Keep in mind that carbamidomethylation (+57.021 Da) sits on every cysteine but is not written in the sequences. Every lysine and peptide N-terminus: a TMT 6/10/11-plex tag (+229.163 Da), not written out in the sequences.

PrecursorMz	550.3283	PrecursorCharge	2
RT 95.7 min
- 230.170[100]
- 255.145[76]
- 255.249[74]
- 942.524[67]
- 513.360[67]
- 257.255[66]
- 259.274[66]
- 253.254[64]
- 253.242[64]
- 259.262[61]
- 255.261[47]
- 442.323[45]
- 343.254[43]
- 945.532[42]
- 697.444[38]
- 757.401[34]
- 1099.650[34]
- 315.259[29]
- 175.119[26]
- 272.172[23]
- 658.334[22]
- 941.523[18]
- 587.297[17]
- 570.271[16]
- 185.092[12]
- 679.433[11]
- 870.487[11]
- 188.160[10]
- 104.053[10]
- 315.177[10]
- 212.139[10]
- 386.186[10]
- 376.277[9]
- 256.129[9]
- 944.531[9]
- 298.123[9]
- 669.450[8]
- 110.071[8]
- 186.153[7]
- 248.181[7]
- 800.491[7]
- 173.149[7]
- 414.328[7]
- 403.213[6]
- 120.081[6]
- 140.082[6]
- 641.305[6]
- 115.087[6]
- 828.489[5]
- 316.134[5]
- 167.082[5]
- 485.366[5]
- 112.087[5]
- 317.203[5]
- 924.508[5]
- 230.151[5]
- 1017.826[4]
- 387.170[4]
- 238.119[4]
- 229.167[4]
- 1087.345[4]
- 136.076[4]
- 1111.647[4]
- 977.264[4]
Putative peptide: IVAPSMPR
Estimated confidence: 99%
PTMs: only the fixed ones; Chemical formula: C46[13C]4H87N12[15N]O12S; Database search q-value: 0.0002; Observed mass: 1098.642 Da; Residues the ladder does not order: P4-S5
Assignments:
- 230.170[100] (cleaved tag)
- 255.145[76] (y2-NH3)
- 255.249[74] (?)
- 942.524[67] (?)
- 513.360[67] (b3)
- 257.255[66] (?)
- 259.274[66] (?)
- 253.254[64] (?)
- 253.242[64] (?)
- 259.262[61] (?)
- 255.261[47] (?)
- 442.323[45] (b2)
- 343.254[43] (b1)
- 945.532[42] (?)
- 697.444[38] (b5)
- 757.401[34] (y7)
- 1099.650[34] (prec)
- 315.259[29] (a1)
- 175.119[26] (y1)
- 272.172[23] (y2)
- 658.334[22] (y6)
- 941.523[18] (?)
- 587.297[17] (y5)
- 570.271[16] (y5-NH3)
- 185.092[12] (?)
- 679.433[11] (b5-H2O)
- 870.487[11] (?)
- 188.160[10] (?)
- 104.053[10] (immonium M)
- 315.177[10] (?)
- 212.139[10] (?)
- 386.186[10] (y3-NH3)
- 376.277[9] (?)
- 256.129[9] (int. APS)
- 944.531[9] (?)
- 298.123[9] (int. PSM-H2O)
- 669.450[8] (a5)
- 110.071[8] (?)
- 186.153[7] (?)
- 248.181[7] (?)
- 800.491[7] (a6)
- 173.149[7] (?)
- 414.328[7] (a2)
- 403.213[6] (y3)
- 120.081[6] (?)
- 140.082[6] (?)
- 641.305[6] (y6-NH3)
- 115.087[6] (?)
- 828.489[5] (b6)
- 316.134[5] (int. PSM)
- 167.082[5] (?)
- 485.366[5] (a3)
- 112.087[5] (immonium R-NH3)
- 317.203[5] (?)
- 924.508[5] (?)
- 230.151[5] (?)
- 1017.826[4] (?)
- 387.170[4] (int. APSM)
- 238.119[4] (int. APS-H2O)
- 229.167[4] (?)
- 1087.345[4] (?)
- 136.076[4] (?)
- 1111.647[4] (?)
- 977.264[4] (?)

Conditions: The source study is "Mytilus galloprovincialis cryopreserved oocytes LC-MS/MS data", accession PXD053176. Species sampled: Mytilus galloprovincialis. Conditions of this sample: material: oocytes; multiplexed conditions: seawater control, DMSO 1.5 M, ethylene glycol 1.5 M, each cryoprotectant with flash freezing or monitored slow freezing; fraction: 6. Proteins were proteolysed with trypsin. Tandem mass spectra were obtained on LTQ Orbitrap Elite.